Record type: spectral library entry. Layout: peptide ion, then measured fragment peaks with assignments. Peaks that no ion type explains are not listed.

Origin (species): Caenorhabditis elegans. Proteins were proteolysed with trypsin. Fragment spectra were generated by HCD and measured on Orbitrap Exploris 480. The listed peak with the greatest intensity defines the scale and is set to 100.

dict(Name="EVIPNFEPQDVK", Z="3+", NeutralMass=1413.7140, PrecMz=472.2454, x=np.array([120.080, 129.102, 130.086, 147.112, 201.123, 211.107, 229.116, 246.180, 293.663, 325.186, 341.144, 342.198, 359.170, 361.208, 440.209, 488.213, 537.271, 553.292, 586.317, 697.349, 700.370, 715.349, 862.429]), y=np.array([82.6, 16.1, 8.4, 15.8, 13.1, 6.9, 15.7, 19.5, 14.1, 3.8, 30.0, 4.8, 18.4, 9.2, 15.8, 11.3, 4.4, 7.1, 100.0, 12.3, 6.2, 4.9, 3.8]), ion=["imm. F", "y1-18", "y1-17", "y1", "a2", "b2-18", "b2", "y2", "y5^2+", "int IPN", "int PQD", "b3", "int PNF", "y3", "int PQDV", "int PNFE", "y9^2+", "b5", "y5", "y6-18", "b6", "y6", "y7"])
Reliability: 0.99

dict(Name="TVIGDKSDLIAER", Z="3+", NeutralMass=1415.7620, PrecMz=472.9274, x=np.array([143.116, 158.090, 171.111, 173.127, 175.118, 201.122, 213.158, 244.128, 301.189, 375.195, 466.254, 488.277, 515.270, 523.767, 543.773, 552.285, 599.816, 601.357, 608.826, 701.393, 716.379, 785.416, 803.420, 1103.558]), y=np.array([7.7, 3.3, 4.5, 100.0, 30.0, 30.2, 4.8, 3.5, 2.9, 18.4, 6.3, 10.4, 3.2, 6.6, 3.8, 20.2, 3.4, 8.1, 43.0, 11.6, 10.2, 3.1, 30.0, 6.8]), ion=["int IG-28", "y1-17", "int IG", "a2", "y1", "b2", "int VI", "int DK", "y5^2+", "y3", "y8^2+", "y4", "y9-17^2+", "y9^2+", "y10-17^2+", "y10^2+", "y11-18^2+", "y5", "y11^2+", "b7", "y6", "y7-18", "y7", "y10"])
Reliability: 0.99